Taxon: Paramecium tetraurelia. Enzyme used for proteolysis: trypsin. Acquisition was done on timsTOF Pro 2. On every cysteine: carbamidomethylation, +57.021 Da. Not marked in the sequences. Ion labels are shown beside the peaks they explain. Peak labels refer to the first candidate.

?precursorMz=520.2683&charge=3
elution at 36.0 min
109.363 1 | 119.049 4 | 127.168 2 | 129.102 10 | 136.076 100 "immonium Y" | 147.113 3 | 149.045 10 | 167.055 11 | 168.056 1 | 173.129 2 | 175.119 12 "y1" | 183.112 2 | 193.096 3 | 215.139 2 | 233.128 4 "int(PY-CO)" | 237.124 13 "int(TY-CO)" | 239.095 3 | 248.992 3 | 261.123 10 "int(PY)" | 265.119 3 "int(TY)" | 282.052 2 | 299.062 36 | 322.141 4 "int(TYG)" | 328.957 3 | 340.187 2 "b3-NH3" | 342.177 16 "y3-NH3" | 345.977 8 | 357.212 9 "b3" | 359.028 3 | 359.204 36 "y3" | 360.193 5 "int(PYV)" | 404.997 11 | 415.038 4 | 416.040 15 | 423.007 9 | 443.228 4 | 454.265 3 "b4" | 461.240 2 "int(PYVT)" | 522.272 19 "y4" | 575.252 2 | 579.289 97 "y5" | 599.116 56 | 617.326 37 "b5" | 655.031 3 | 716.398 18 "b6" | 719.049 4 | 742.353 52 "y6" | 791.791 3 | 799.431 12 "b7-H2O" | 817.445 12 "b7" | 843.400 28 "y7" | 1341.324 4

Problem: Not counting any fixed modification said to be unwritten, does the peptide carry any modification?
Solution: None.

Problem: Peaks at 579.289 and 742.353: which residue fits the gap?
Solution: Measured gap 163.064 versus residue mass 163.063: a match to tyrosine (Y).

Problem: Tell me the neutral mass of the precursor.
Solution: Take the m/z, subtract 1.00728, multiply what remains by 3, and you get 1557.783 Da.

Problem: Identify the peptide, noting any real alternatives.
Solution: KVEPYVTYGYPSR
Confidence in the match: 0.99

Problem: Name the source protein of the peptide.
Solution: Large ribosomal subunit protein uL30B (Rpl7-2, A0BD73), residues 135 to 147 (not unique: other genes encoding it, 3).

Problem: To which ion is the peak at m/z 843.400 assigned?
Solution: m/z 843.400 is y7: the last 7 residues (TYGYPSR), charge 1+.